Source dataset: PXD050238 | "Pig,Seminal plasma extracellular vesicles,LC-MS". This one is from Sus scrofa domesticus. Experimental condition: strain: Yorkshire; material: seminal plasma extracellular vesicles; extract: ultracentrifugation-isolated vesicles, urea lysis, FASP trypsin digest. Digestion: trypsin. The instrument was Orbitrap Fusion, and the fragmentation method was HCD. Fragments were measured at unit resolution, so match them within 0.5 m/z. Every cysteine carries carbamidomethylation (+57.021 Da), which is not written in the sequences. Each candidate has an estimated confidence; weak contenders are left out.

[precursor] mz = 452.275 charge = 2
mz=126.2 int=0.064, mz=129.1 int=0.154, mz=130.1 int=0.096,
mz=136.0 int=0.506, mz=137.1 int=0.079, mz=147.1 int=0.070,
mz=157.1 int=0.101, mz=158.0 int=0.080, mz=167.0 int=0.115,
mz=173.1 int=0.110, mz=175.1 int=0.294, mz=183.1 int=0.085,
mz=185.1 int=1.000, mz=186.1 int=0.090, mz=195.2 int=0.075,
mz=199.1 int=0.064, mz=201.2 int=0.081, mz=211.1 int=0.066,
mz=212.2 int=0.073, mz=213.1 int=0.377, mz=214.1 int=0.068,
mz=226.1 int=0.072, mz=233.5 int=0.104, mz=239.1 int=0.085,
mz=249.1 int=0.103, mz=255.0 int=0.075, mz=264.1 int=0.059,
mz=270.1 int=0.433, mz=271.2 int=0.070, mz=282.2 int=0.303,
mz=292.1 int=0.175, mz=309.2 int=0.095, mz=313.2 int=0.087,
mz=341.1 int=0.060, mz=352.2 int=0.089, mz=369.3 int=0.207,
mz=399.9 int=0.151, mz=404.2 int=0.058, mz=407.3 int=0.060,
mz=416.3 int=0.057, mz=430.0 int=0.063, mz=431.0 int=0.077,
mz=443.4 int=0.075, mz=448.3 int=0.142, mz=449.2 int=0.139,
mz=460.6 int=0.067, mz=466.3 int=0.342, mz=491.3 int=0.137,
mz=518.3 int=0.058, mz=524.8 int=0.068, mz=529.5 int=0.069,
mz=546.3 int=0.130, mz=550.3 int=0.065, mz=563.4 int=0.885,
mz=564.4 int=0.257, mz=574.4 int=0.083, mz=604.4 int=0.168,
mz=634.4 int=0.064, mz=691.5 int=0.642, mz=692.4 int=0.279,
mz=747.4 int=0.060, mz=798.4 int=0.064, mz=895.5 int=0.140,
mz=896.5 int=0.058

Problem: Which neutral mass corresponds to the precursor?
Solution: 902.535 Da, obtained as 2 × (m/z − 1.00728).

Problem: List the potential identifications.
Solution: LVGAPPPPR (prob. 99%)

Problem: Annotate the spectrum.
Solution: y1-H2O (157.1), y1 (175.1), a2 (185.1), b2-H2O (195.2), b2 (213.1), b3 (270.1), y5^2 (282.2), a4 (313.2), y3-NH3 (352.2), y3 (369.3), precursor-H2O^2 (443.4), y4-H2O (448.3), y4 (466.3), y5-NH3 (546.3), y5 (563.4), y5 iso1 (564.4), a7 (604.4), y6 (634.4), y7 (691.5), y7 iso1 (692.4)

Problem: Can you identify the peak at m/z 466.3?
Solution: At m/z 466.3 the ion is y4, which denotes the last 4 residues (PPPR), charge 1+.

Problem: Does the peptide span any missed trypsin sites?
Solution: No missed cleavages.